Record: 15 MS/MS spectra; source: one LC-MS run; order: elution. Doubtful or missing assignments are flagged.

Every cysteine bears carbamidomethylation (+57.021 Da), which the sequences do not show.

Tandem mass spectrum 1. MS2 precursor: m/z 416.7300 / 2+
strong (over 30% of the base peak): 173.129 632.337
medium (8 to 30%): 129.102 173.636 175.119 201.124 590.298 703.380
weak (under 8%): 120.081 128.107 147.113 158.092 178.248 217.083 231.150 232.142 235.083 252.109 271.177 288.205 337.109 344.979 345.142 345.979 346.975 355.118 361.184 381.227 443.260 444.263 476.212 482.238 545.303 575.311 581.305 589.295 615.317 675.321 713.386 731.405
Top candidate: TVSEQLR
Chance of being right: 0.80
Fragment matches:
| m/z | ion |
|---|---|
| 632.337 | y5 |
| 173.129 | a2 |
| 175.119 | y1 |
| 201.124 | b2 |
| 345.142 | internal-SEQ |
| 545.303 | y4 |
| 731.405 | y6 |
| 158.092 | y1-NH3 |
| 288.205 | y2 |
| 271.177 | y2-NH3 |
| 217.083 | internal-SE |

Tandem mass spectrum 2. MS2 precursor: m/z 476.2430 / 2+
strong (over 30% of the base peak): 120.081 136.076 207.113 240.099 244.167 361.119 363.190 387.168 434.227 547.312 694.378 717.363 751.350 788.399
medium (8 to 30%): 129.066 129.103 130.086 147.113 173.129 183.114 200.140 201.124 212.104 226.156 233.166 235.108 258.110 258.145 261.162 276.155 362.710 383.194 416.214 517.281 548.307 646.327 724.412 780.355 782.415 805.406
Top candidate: EQFLASEK
Chance of being right: 0.98
Error: +0.6 ppm; From protein: Myosin-3 (myo-3, P12844); Organism: Caenorhabditis elegans
Fragment matches:
| m/z | ion |
|---|---|
| 434.227 | y4 |
| 694.378 | y6 |
| 240.099 | b2-H2O |
| 547.312 | y5 |
| 363.190 | y3 |
| 387.168 | b3-H2O |
| 120.081 | imm F |
| 147.113 | y1 |
| 129.103 | y1-H2O |
| 416.214 | y4-H2O |
| 258.145 | y2-H2O |
| 805.406 | y7-NH3 |
| 258.110 | b2 |
| 276.155 | y2 |
| 130.086 | y1-NH3 |
Apparently also in the isolation window: YAAECLPK [z=2] - b2 235.108, y2 244.167, y4 517.281, y5 646.327, y6 717.363, y7 788.399

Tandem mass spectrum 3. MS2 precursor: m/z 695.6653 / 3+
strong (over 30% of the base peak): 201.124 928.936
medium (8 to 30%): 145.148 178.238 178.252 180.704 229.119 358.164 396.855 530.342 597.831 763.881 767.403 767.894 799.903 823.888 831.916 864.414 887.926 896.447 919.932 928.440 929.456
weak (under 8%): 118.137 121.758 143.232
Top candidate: no peptide assigned

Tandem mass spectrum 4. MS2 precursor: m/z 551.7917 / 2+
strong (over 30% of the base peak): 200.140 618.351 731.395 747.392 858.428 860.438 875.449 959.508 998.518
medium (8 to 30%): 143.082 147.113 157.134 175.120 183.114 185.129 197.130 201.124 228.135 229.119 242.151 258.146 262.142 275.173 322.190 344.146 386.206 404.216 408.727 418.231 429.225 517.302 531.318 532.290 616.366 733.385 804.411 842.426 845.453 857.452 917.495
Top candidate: NLQESLGVDK
Chance of being right: 0.98
Error: +2.0 ppm; From protein: Tyrosine--tRNA ligase (yars-1, G5ED95); Organism: Caenorhabditis elegans
Fragment matches:
| m/z | ion |
|---|---|
| 200.140 | a2 |
| 875.449 | y8 |
| 747.392 | y7 |
| 858.428 | y8-NH3 |
| 618.351 | y6 |
| 418.231 | y4 |
| 228.135 | b2 |
| 857.452 | y8-H2O |
| 262.142 | y2 |
| 429.225 | y8-H2O(2+) |
| 531.318 | y5 |
| 147.113 | y1 |
| 258.146 | internal-SLG |
Apparently also in the isolation window: AAVEDVIEQK [z=2] - b2 143.082, b3 242.151, y2 275.173, y3 404.216, y4 517.302, y5 616.366, y6 731.395, y7 860.438, y8 959.508

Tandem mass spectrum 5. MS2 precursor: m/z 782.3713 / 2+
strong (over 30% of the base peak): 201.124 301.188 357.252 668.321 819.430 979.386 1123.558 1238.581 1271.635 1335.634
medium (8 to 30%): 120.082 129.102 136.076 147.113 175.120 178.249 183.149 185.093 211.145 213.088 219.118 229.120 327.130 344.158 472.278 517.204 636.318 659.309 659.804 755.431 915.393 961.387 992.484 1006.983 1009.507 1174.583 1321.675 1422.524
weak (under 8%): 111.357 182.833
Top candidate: no confident match

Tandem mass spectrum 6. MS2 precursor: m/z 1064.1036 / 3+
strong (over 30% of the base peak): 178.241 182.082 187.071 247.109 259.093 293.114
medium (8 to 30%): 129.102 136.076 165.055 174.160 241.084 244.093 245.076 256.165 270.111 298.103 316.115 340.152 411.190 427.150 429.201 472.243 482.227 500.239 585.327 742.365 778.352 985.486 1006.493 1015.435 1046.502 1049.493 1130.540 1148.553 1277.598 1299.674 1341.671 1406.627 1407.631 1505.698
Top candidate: EDLAALEKDYEEVGADSNEGGNEEEGEEY
Chance of being right: 0.90
Error: -0.5 ppm; From protein: Tubulin alpha chain (tba-1, H2L2E8); Organism: Caenorhabditis elegans
Fragment matches:
| m/z | ion |
|---|---|
| 293.114 | y2-H2O |
| 182.082 | y1 |
| 187.071 | internal-AD |
| 259.093 | internal-EE |
| 316.115 | internal-EEG |
| 1277.598 | b11 |
| 482.227 | b5-H2O |
| 500.239 | b5 |
| 985.486 | b9 |
| 411.190 | b4-H2O |
| 1148.553 | b10 |
| 245.076 | b2 |
| 1407.631 | b12 iso1 |
| 241.084 | internal-EE-H2O |
| 298.103 | internal-EEG-H2O |
| 340.152 | b3-H2O |
| 1130.540 | b10-H2O |
| 1505.698 | b13 |
| 244.093 | internal-NE |
| 136.076 | imm Y |
| 1406.627 | b12 |
| 742.365 | b7 |
| 472.243 | a5 |
| 256.165 | internal-LAA |
| 429.201 | b4 |

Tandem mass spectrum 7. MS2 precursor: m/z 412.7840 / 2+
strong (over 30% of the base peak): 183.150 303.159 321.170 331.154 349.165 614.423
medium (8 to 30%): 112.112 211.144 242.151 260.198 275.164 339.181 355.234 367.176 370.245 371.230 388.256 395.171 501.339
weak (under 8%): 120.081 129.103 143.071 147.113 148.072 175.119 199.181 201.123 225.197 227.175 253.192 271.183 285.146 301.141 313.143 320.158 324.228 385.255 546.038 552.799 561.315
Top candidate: no reliable match

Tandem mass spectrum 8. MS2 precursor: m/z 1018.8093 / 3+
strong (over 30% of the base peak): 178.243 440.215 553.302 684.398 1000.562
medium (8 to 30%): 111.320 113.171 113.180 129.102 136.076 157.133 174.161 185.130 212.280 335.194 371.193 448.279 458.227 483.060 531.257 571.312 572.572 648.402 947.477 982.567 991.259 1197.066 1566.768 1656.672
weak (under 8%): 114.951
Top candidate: not identified

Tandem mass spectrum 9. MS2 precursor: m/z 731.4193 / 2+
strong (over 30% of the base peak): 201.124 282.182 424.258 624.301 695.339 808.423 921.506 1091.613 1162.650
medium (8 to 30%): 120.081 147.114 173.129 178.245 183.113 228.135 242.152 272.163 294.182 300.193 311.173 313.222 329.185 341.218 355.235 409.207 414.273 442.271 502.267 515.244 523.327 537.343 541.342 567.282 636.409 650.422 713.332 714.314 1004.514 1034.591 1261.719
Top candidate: VTVAGLILAGSADFK
Chance of being right: 0.99
Error: +0.1 ppm; From protein: Eukaryotic peptide chain release factor subunit 1 (erfa-1, O16520); Organism: Caenorhabditis elegans
Fragment matches:
| m/z | ion |
|---|---|
| 808.423 | y8 |
| 1091.613 | y11 |
| 921.506 | y9 |
| 695.339 | y7 |
| 1162.650 | y12 |
| 624.301 | y6 |
| 282.182 | b3-H2O |
| 201.124 | b2 |
| 1034.591 | y10 |
| 294.182 | y2 |
| 183.113 | b2-H2O |
| 1261.719 | y13 |
| 173.129 | a2 |
| 523.327 | b6-H2O |
| 567.282 | y5 |
| 228.135 | internal-VAG |
| 541.342 | b6 |
| 355.235 | internal-AGLI |
| 329.185 | internal-TVAG |
| 120.081 | imm F |
| 409.207 | y3 |
| 242.152 | internal-AGL |
| 147.114 | y1 |
| 300.193 | b3 |
| 341.218 | internal-VAGL |
| 272.163 | internal-TVA |
| 636.409 | b7-H2O |

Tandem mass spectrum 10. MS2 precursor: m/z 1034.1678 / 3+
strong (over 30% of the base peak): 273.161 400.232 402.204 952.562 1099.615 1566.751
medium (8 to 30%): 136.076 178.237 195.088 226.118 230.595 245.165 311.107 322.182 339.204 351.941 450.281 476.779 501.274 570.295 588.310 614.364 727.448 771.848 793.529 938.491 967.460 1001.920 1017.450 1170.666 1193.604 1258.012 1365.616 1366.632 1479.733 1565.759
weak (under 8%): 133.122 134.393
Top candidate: AYSSIDGISCNPVQGAM(+15.99)YAFPQITIPQR
Chance of being right: 0.60
Fragment matches:
| m/z | ion |
|---|---|
| 952.562 | y8 |
| 400.232 | y3 |
| 1099.615 | y9 |
| 614.364 | y5 |
| 1170.666 | y10 |
| 727.448 | y6 |
| 476.779 | y8(2+) |
| 339.204 | internal-PQI |
| 136.076 | imm Y |

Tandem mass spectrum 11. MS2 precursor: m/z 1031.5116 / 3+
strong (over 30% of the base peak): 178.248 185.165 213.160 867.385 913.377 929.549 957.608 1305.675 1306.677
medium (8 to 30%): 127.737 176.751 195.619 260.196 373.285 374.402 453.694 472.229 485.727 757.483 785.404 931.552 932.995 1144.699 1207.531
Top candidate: no peptide assigned

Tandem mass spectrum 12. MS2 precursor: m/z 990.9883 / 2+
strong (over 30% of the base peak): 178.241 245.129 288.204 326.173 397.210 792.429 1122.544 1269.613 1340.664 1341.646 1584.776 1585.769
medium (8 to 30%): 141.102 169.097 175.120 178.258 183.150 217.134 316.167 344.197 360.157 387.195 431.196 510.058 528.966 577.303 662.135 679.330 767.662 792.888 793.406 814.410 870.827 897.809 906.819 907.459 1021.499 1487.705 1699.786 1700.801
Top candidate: APIDPFAFTNDLEFDLR
Chance of being right: 0.99
Error: -0.4 ppm; From protein: Prolyl carboxy peptidase like protein 5 (pcp-5, P34676); Organism: Caenorhabditis elegans
Fragment matches:
| m/z | ion |
|---|---|
| 1585.769 | y13 iso1 |
| 1584.776 | y13 |
| 1269.613 | y10 |
| 288.204 | y2 |
| 397.210 | b4 |
| 326.173 | internal-PID |
| 792.429 | y6 |
| 1122.544 | y9 |
| 245.129 | internal-PF |
| 1340.664 | y11 |
| 217.134 | internal-PF-CO |
| 1700.801 | y14 iso1 |
| 1021.499 | y8 |
| 169.097 | b2 |
| 316.167 | internal-PFA |
| 175.120 | y1 |
| 1487.705 | y12 |
| 141.102 | a2 |
| 907.459 | y7 |
| 1699.786 | y14 |
| 431.196 | internal-DPFA |
| 792.888 | y13(2+) |
| 360.157 | internal-DPF |

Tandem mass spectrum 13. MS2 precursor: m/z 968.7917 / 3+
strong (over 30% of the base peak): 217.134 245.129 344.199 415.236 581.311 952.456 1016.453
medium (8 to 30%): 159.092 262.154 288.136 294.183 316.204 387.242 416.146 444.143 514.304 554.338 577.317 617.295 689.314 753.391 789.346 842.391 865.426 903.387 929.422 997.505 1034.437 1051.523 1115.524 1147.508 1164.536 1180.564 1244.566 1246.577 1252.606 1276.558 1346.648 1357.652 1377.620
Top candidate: unknown

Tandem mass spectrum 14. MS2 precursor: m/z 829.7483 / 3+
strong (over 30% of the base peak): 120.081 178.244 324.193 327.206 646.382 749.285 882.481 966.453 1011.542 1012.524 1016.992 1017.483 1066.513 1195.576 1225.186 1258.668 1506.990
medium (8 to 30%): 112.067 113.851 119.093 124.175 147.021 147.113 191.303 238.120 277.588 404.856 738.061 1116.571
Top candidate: not identified

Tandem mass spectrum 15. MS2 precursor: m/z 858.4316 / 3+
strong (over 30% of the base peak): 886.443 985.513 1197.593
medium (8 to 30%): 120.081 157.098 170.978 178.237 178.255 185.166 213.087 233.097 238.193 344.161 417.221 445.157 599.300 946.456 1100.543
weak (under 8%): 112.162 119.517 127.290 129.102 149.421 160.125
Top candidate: TMLAMPETALGLFPDVGGSYFLSR
Chance of being right: 0.90
Error: +0.9 ppm; From protein: 3-hydroxyisobutyryl-CoA hydrolase, mitochondrial (hach-1, Q19278); Organism: Caenorhabditis elegans
Fragment matches:
| m/z | ion |
|---|---|
| 1197.593 | y11 |
| 886.443 | y8 |
| 985.513 | y9 |
| 1100.543 | y10 |
| 213.087 | internal-PD |
| 599.300 | y11(2+) |
| 120.081 | imm F |
| 417.221 | b4 |
| 233.097 | b2 |
| 157.098 | internal-VG |
| 129.102 | internal-VG-CO |

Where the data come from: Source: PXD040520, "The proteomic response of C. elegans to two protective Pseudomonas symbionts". Source organism: Caenorhabditis elegans. Sample conditions: material: whole body; genotype: wild type; treatment: Escherichia coli OP50 (control); time: 12 h post L4 (young adult); medium: peptone-free medium plates. Protein digestion was performed with trypsin. Setup: Orbitrap Fusion Lumos, HCD.